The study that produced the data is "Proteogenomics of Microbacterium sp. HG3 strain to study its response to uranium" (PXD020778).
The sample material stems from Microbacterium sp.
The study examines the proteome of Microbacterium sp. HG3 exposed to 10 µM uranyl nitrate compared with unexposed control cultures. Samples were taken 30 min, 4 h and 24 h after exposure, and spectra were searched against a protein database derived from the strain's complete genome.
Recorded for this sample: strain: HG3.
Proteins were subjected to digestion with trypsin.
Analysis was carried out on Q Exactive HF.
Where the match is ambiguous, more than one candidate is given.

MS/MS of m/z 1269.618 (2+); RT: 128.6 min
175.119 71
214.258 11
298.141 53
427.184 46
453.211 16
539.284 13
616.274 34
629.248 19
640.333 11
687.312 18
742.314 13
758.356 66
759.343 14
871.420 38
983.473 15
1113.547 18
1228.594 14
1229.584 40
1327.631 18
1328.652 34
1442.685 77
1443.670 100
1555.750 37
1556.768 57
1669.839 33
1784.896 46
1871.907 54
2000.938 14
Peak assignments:
y1+: 175.119
y3+: 453.211
y4+: 616.274
y5+: 687.312
y6+: 758.356
y7+: 871.420
y9+: 1113.547
y10+: 1228.594
y11+: 1327.631
y12+: 1442.685
y13+: 1555.750
b6+: 539.284
b10+: 983.473
int(PAE): 298.141
int(PAEE): 427.184
int(PAEESD): 629.248
Rank 1: AGLPAEESDLIDVDELIAAYYDR
Chance of being right: 50%
Alternatives: AGLPAEDTDLIDVDELIAAYYDR, 35%